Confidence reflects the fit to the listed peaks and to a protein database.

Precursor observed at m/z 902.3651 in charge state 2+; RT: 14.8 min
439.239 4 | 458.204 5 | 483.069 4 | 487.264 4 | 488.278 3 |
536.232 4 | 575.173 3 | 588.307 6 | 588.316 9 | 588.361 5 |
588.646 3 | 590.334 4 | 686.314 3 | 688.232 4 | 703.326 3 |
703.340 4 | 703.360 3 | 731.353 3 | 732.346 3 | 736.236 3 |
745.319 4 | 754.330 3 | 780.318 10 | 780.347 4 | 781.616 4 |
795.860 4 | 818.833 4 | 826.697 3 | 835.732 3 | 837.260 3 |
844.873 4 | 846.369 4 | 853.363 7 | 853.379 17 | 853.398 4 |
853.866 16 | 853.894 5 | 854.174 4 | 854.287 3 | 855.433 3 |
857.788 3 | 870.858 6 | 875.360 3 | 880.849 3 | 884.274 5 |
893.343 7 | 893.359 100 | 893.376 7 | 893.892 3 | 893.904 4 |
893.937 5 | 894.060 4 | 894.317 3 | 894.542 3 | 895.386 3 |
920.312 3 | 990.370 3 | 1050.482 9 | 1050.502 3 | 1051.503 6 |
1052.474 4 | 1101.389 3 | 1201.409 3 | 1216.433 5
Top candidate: EDGRES(ph)PSYDTPSQR
Certainty: 90%
Theoretical neutral mass: 1802.7109 Da | Intensity explained: 45% | Bonds covered: 6 of 14 | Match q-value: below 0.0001 | Protein: Sodium bicarbonate cotransporter 3 (SLC4A7, Q9Y6M7) | Taxon: Homo sapiens | Measured neutral mass: 1802.716 Da | Order taken from the database: E1-D2, G3-R4, E5-S6, P7-Y9, P12-R15
Annotation: 487.264 = y4+, 588.307 = y5+, 703.340 = y6+, 1050.482 = y9+, 780.318 = y13++, 458.204 = b4+, 1101.389 = b9+, 1216.433 = b10+, 686.314 = y6-NH3+, 731.353 = y13-H3PO4++, 736.236 = b6-H2O+, 920.312 = b8-H2O+, 853.379 = p-H3PO4++, 893.359 = p-H2O++

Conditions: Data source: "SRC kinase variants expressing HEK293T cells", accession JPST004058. Taxonomy: Homo sapiens. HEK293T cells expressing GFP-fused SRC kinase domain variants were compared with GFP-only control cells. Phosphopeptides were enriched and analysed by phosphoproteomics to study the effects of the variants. Protease for the digest: trypsin.